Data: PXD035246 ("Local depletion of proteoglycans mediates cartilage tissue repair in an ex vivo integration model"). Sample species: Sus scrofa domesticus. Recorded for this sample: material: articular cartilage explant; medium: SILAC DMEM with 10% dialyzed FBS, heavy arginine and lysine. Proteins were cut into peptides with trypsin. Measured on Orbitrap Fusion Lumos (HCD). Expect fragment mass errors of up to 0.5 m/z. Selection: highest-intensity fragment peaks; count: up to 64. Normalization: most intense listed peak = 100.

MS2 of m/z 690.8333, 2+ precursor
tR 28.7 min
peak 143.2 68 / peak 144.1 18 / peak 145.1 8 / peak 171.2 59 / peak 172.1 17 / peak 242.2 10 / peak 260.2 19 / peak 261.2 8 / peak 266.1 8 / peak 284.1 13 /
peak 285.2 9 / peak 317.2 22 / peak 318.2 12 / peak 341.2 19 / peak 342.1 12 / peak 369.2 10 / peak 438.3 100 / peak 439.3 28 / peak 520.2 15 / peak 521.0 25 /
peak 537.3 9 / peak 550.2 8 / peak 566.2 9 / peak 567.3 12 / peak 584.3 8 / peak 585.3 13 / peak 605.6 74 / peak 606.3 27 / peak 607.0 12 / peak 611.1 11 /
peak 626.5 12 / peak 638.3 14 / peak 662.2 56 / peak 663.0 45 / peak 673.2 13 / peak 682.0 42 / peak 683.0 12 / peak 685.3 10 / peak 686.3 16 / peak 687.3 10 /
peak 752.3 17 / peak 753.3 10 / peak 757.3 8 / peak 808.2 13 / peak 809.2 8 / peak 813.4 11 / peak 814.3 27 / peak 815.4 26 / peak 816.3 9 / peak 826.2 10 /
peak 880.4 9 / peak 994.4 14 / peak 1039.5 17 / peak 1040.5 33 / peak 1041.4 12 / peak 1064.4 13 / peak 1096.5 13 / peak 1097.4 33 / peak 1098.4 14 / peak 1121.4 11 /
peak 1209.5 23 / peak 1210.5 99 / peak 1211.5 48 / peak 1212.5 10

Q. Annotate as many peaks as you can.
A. 284.1 y2 +VR[Label:13C(6)15N(4)]; 341.2 y3 +G; 438.3 y4 +P; 537.3 y5 +V; 638.3 y6 +T; 752.3 y7 +N; 880.4 y8 +Q; 994.4 y10 +GG; 626.5 y12^2 +PC[Carbamidomethyl]; 1040.5 b10; 1097.4 b11 +G; 266.1 y2-H2O; 369.2 b3-H2O; 611.1 b6-H2O; 826.2 b8-H2O; 682.0 precursor-H2O^2; 439.3 y4 isotope; 753.3 y7 isotope; 1041.4 b10 isotope; 1098.4 b11 isotope

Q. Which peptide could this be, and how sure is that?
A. EPC[Carbamidomethyl]GGQNTVPGVR[Label:13C(6)15N(4)]
Match probability: 0.99
Not ruled out: nothing close

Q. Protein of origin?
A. Hyaluronan and proteoglycan link protein 1 (HAPLN1, P10859), residues 224 to 236.

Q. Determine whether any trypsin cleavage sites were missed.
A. Zero missed sites.